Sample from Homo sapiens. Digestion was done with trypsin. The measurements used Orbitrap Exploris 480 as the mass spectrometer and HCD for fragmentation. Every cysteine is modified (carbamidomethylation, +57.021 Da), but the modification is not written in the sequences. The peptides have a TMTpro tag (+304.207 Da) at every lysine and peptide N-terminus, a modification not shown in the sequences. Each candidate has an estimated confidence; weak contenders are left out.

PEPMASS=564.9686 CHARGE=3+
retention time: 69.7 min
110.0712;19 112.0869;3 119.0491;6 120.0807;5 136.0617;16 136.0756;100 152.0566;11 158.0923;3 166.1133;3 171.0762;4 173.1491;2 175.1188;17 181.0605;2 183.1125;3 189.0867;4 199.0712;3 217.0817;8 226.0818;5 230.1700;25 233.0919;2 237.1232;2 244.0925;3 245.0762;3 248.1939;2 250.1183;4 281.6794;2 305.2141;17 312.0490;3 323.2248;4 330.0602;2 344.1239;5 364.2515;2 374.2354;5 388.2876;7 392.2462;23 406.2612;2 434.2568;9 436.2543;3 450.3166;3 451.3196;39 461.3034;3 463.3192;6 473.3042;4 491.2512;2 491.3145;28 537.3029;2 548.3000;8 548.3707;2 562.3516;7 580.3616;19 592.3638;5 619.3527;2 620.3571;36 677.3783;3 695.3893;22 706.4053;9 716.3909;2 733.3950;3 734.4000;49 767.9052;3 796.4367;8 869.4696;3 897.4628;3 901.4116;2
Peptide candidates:
1. SVENYTDEK (prob. 99%)
Share of listed intensity explained: 67%
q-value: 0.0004
Organism: Homo sapiens
Precursor neutral mass: 1691.884 Da
Order taken from the database: none
Interpreted peaks: 136.0756 immonium Y, 734.4000 b4, 451.3196 y1, 620.3571 b3, 491.3145 b2, 392.2462 b1, 695.3893 y3, 580.3616 y2, 305.2141 cleaved tag, 706.4053 a4, 796.4367 y4, 217.0817 internal-TD, 562.3516 y2-H2O, 463.3192 a2, 592.3638 a3, 226.0818 internal-EN-H2O, 473.3042 b2-H2O, 189.0867 internal-TD-CO, 869.4696 a5, 897.4628 b5, 244.0925 internal-EN, 245.0762 internal-DE, 677.3783 y3-H2O, 199.0712 internal-TD-H2O, 364.2515 a1, 281.6794 y2-H2O++, 716.3909 b4-H2O